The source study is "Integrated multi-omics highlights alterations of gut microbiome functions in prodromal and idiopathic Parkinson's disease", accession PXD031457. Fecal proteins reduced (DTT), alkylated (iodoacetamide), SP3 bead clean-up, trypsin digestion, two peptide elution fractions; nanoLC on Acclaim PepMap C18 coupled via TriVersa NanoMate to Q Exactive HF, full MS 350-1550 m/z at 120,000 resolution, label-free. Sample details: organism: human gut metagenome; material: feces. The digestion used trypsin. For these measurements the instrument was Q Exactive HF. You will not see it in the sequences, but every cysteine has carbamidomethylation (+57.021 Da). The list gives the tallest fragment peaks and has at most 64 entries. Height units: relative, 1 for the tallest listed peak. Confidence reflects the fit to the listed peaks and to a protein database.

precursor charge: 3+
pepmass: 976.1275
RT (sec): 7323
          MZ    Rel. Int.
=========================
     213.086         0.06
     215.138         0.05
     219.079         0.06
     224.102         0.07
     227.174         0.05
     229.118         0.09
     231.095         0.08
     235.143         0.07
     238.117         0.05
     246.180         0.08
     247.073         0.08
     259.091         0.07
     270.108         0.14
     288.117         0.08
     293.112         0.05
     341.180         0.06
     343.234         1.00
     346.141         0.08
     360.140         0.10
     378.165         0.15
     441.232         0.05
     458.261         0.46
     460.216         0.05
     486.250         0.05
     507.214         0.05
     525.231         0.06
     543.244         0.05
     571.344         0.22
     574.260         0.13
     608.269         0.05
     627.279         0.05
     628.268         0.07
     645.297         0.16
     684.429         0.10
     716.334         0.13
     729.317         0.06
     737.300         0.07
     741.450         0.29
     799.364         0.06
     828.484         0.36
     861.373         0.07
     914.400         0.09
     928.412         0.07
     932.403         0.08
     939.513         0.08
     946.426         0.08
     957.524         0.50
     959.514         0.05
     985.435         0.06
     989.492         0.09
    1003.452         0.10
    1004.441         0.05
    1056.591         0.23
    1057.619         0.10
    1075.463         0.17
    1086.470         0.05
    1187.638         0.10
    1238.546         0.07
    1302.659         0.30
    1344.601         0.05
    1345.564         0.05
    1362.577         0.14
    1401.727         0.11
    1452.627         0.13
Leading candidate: ESAPGTGFNAATEEYVDMVESGILDPVK (confident)
Chemical formula: C127H196N30O47S; Calculated monoisotopic mass: 2925.3590 Da; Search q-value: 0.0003
Fragment matches: y3 at 343.234, y9 at 957.524, y4 at 458.261, y8 at 828.484, y12 at 1302.659, y7 at 741.450, y10 at 1056.591, y5 at 571.344, int(YVD) at 378.165, b3-H2O at 270.108, b14 at 1362.577, int(PGTGFN) at 574.260, y13 at 1401.727, y11 at 1187.638, b11 at 1003.452, y6 at 684.429, int(TEE) at 360.140, int(VE) at 229.118, b10-H2O at 914.400, int(VDM) at 346.141, b3 at 288.117, b10 at 932.403, y2 at 246.180, int(DM) at 247.073, y9-H2O at 939.513, b9 at 861.373, int(EE) at 259.091, int(DP) at 213.086, b11-H2O at 985.435, int(DM-CO) at 219.079, b8-H2O at 729.317, b6-H2O at 525.231, y4-NH3 at 441.232, int(IL) at 227.174, int(EY) at 293.112, int(PGTGF) at 460.216, b14-NH3 at 1345.564, b6 at 543.244